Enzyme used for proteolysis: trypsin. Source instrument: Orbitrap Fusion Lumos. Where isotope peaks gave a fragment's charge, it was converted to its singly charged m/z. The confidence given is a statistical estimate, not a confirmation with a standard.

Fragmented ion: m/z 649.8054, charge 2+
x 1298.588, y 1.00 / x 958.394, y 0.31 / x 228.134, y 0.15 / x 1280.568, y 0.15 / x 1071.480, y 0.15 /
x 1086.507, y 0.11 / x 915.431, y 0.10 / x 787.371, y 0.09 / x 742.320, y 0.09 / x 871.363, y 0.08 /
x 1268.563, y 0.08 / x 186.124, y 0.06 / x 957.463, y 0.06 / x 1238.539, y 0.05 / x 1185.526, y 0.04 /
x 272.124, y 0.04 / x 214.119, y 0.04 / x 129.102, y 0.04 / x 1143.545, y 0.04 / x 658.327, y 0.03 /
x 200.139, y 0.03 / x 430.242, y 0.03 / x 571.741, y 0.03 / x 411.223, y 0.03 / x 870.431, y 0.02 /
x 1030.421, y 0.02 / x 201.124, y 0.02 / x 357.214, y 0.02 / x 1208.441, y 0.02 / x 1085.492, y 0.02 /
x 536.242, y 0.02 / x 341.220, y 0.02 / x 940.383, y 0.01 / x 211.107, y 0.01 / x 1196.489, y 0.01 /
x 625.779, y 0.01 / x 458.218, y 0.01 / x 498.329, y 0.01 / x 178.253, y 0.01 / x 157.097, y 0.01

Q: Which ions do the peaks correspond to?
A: {"y(3)": 411.223, "y(6)": 742.320, "y(7)": 871.363, "y(8)": 958.394, "y(9)": 1071.480, "y(9)++": 536.242, "y(10)": 1185.526, "b(2)": 228.134, "b(3)": 341.220, "y(8)-H2O": 940.383, "b(2)-NH3": 211.107, "a(2)": 200.139}

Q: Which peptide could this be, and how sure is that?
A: {"INISEGNC(cam)PER(+10)": 0.99}